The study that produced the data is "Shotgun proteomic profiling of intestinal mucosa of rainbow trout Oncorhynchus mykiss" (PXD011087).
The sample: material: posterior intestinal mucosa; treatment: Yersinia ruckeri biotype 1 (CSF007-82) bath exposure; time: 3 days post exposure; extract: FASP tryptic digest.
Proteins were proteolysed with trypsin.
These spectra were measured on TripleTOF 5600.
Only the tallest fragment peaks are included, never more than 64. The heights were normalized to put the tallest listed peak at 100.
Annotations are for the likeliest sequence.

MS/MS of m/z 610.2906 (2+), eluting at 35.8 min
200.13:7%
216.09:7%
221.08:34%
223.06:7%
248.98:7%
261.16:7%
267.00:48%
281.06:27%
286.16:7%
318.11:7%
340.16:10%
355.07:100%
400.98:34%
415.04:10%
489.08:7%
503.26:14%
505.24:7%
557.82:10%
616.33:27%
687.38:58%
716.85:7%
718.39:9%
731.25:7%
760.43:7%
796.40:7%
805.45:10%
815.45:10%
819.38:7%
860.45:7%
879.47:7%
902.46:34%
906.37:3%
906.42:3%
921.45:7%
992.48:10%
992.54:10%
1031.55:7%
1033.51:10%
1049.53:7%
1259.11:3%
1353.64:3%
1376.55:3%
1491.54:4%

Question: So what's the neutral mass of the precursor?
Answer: 1218.567 Da. Working: subtract the proton mass 1.00728 from the m/z, then multiply by 2.

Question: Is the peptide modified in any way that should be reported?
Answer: None to report.

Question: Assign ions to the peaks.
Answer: 503.26 is y_4, 687.38 is y_6, 815.45 is y_7, 902.46 is y_8, 1033.51 is y_9, 318.11 is b_3

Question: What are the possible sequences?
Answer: GEMSQALEQAR (99%)

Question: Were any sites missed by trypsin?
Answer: No missed cleavages.